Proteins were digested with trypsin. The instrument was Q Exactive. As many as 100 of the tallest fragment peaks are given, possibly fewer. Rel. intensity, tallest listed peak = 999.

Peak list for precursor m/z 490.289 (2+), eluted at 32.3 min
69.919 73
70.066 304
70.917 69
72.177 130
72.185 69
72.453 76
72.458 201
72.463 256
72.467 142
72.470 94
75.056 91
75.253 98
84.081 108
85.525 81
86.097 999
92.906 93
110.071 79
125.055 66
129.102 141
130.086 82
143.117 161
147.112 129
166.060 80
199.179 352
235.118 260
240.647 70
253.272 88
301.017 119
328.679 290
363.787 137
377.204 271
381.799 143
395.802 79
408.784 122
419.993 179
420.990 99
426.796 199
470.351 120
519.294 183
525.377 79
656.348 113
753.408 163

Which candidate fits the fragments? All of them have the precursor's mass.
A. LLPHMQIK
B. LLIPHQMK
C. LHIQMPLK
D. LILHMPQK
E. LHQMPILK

Answer: A (LLPHMQIK). Totals of matched b and y ions: 6 for A, 3 for B, 1 for C, 3 for D and 1 for E.

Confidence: 99%
Fragment ions:
147.112  y1
519.294  y4
656.348  y5
328.679  y5^2+
753.408  y6
377.204  y6^2+
129.102  y1-H2O
130.086  y1-NH3
199.179  a2
235.118  internal-PH
70.066  imm. P
84.081  imm. K-NH3
86.097  imm. L/I
110.071  imm. H